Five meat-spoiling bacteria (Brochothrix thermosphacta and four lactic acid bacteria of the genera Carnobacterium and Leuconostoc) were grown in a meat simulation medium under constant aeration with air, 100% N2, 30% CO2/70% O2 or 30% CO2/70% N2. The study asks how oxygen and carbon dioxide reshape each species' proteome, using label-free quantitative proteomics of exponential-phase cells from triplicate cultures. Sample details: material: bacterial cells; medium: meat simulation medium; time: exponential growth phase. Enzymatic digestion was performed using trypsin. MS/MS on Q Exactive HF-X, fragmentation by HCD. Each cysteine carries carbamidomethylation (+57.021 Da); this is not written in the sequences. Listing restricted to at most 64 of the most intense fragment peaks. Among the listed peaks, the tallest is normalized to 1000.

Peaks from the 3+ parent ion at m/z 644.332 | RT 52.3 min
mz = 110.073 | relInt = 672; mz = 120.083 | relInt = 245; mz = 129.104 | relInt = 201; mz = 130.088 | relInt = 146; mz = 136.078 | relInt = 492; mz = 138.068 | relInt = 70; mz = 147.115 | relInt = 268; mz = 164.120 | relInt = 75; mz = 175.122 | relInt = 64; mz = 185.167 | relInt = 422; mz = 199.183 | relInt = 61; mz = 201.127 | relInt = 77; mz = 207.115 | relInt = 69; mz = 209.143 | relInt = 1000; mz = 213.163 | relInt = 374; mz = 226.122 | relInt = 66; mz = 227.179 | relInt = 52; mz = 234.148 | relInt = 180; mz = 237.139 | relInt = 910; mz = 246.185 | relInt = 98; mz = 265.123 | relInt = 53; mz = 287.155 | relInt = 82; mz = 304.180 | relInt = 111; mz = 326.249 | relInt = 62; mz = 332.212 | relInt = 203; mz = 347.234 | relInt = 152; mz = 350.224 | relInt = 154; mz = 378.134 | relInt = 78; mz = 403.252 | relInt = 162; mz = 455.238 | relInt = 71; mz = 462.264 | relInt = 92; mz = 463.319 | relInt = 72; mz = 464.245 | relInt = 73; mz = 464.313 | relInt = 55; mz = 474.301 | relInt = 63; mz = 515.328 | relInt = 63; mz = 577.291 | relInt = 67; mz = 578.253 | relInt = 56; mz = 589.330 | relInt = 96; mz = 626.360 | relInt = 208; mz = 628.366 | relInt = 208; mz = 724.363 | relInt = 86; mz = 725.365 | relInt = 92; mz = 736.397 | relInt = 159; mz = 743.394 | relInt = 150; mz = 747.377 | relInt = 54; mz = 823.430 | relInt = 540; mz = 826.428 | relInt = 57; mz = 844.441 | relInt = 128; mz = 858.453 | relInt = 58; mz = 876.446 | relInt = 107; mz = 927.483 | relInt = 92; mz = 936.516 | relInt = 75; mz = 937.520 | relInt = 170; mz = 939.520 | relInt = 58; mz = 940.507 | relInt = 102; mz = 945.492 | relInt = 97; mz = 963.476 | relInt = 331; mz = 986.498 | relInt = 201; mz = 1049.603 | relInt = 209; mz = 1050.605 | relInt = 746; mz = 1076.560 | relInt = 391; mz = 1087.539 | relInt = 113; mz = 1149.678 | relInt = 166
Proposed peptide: FRVPQN[Deamidated]TTYSFDDLVK
Posterior probability: 99%
Competing matches: none in contention
Share of listed intensity explained: 32%; Cleavages seen: 12 of 15; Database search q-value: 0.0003; Protein's organism: Carnobacterium divergens; Neutral mass: 1929.974 Da; Residues whose order the peaks leave open: F1-R2, P4-Q5, D13-L14
Assigned peaks: 147.12 (y1), 246.19 (y2), 474.30 (y4), 589.33 (y5), 736.40 (y6), 823.43 (y7), 986.50 (y8), 1087.54 (y9), 304.18 (b2), 403.25 (b3), 628.37 (b5), 743.39 (b6), 844.44 (b7), 945.49 (b8), 129.10 (y1-H2O), 130.09 (y1-NH3), 287.16 (b2-NH3), 826.43 (b7-H2O), 927.48 (b8-H2O), 464.25 (b8-H2O 2+), 378.13 (FDD internal), 120.08 (immonium F), 136.08 (immonium Y)